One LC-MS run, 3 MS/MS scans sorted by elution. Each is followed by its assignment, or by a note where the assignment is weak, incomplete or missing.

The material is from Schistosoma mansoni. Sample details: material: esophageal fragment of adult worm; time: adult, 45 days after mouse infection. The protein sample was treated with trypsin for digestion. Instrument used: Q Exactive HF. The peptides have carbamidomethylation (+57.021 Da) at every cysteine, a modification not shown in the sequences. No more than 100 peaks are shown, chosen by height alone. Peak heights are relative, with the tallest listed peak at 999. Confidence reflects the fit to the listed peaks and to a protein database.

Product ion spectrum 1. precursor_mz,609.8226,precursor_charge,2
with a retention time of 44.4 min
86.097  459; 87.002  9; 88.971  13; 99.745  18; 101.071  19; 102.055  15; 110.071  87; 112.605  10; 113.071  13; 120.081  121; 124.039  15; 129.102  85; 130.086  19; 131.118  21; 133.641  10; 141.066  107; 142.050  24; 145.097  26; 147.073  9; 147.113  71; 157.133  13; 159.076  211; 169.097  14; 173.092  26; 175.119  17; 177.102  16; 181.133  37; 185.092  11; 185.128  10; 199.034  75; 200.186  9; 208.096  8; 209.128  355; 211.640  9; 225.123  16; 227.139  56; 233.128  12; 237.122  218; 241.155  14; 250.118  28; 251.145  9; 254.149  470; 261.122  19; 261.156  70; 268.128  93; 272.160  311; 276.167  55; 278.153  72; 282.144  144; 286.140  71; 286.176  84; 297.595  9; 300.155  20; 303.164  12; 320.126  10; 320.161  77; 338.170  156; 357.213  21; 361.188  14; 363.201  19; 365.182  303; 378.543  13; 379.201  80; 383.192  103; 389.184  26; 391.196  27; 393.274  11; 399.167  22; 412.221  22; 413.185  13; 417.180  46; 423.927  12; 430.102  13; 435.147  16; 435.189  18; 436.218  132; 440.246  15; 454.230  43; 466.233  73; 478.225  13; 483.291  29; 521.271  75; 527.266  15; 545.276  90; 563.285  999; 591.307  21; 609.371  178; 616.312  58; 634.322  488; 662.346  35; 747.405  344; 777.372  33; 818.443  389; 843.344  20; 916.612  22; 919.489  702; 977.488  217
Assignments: 175.12 y1 +R, 276.17 y2 +T, 391.20 y3 +D, 478.23 y4 +S, 591.31 y5 +L, 662.35 y6 +A, 777.37 y7 +D, 977.49 y9 +SL, 225.12 b2-NH3, 86.10 imm(L/I), 101.07 imm(Q)
Peptide matches:
- LQSLDALSDTR 0.55
- none of these 0.45

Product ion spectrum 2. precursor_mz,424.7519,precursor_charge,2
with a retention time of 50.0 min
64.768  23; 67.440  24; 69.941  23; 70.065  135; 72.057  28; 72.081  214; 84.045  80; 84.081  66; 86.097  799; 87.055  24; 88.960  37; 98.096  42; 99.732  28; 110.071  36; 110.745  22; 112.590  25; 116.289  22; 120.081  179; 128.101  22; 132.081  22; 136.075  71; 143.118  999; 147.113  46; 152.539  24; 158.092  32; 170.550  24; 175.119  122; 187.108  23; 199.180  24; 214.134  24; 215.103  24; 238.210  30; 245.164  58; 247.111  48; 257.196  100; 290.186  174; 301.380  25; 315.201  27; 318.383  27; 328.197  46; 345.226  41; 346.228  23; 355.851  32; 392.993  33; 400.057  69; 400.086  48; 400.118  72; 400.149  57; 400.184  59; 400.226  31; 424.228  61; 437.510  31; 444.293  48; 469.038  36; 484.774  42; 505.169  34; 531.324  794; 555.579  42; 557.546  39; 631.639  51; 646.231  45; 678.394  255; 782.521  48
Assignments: 175.12 y1 +R, 345.23 y3 +GI, 531.32 y5 +VS, 678.39 y6 +F, 158.09 y1-NH3, 328.20 y3-NH3, 143.12 a2, 290.19 a3, 187.11 int. VS, 72.08 imm(V), 86.10 imm(L/I), 120.08 imm(F)
Peptide matches:
- VAFVSGIR 0.35
- none of these 0.65

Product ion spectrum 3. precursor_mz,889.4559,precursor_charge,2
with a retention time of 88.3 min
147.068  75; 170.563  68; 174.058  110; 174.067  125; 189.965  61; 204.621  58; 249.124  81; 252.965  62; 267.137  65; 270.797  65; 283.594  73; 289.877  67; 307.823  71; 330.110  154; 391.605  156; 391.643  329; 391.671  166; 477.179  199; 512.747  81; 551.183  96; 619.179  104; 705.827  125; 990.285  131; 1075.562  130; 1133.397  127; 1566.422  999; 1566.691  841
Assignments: no assignments
Peptide matches: no reliable match